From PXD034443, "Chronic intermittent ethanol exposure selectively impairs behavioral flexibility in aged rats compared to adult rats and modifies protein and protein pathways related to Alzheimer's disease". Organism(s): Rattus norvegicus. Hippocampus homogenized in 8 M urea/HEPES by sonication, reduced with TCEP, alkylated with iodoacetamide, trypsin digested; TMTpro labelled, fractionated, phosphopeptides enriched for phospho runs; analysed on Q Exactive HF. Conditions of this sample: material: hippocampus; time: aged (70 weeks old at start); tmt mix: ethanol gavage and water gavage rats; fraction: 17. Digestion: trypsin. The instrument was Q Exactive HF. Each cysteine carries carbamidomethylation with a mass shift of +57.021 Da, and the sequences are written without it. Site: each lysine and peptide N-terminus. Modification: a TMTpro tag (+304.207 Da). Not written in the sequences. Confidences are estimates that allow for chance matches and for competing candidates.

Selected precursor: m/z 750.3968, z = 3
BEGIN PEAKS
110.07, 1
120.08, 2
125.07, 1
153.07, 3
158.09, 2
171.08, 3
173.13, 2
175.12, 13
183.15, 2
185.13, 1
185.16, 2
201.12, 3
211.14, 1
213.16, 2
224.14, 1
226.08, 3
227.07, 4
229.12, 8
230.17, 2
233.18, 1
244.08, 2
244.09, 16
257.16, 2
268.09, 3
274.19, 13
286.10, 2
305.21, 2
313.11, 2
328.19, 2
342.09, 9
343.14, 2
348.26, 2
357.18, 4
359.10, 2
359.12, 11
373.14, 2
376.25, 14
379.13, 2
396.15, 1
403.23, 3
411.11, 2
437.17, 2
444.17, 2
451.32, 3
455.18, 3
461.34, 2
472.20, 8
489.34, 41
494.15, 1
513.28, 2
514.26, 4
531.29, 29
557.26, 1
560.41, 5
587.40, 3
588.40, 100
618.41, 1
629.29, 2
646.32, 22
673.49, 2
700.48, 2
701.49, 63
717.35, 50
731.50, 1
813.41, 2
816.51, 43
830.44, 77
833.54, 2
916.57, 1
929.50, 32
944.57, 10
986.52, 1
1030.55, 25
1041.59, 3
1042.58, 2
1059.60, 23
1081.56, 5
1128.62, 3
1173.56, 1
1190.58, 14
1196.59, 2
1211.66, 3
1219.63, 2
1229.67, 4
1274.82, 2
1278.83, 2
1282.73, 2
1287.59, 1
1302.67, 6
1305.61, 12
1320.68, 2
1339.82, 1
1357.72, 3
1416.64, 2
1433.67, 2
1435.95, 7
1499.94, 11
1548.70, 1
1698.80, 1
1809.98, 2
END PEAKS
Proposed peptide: ALVLDQDCTVLADQEVR
Estimated confidence: very high, 99%
Other candidates: none in contention
Chemical formula: C89[13C]7H162N24[15N]2O33S
Mass error: -0.4 ppm
Order not fixed by the main ion series: none
Peak assignments:
- y1, 175.12
- y2, 274.19
- y3, 403.23
- y4, 531.29
- y5, 646.32
- y6, 717.35
- y7, 830.44
- y8, 929.50
- y9, 1030.55
- y10, 1190.58
- y11, 1305.61
- y12, 1433.67
- y13, 1548.70
- b1, 376.25
- b2, 489.34
- b3, 588.40
- b4, 701.49
- b5, 816.51
- b6, 944.57
- b7, 1059.60
- b8, 1219.63
- b9, 1320.68
- y1-NH3, 158.09
- y2-NH3, 257.16
- y4-H2O, 513.28
- y4-NH3, 514.26
- y5-NH3, 629.29
- y7-NH3, 813.41
- y10-NH3, 1173.56
- y11-H2O, 1287.59
- y12-NH3, 1416.64
- b7-H2O, 1041.59
- b7-NH3, 1042.58
- b9-H2O, 1302.67
- a1, 348.26
- a2, 461.34
- a3, 560.41
- a4, 673.49
- a6, 916.57
- int. TV-CO, 173.13
- int. LA, 185.13
- int. LV-CO, 185.16
- int. TV, 201.12
- int. LV, 213.16
- int. LD, 229.12
- int. DQ, 244.09
- int. VLD, 328.19
- int. LDQ, 357.18
- int. DQD, 359.12
- int. DQE, 373.14
- int. ADQE, 444.17
- int. LDQD, 472.20
- cleaved tag, 305.21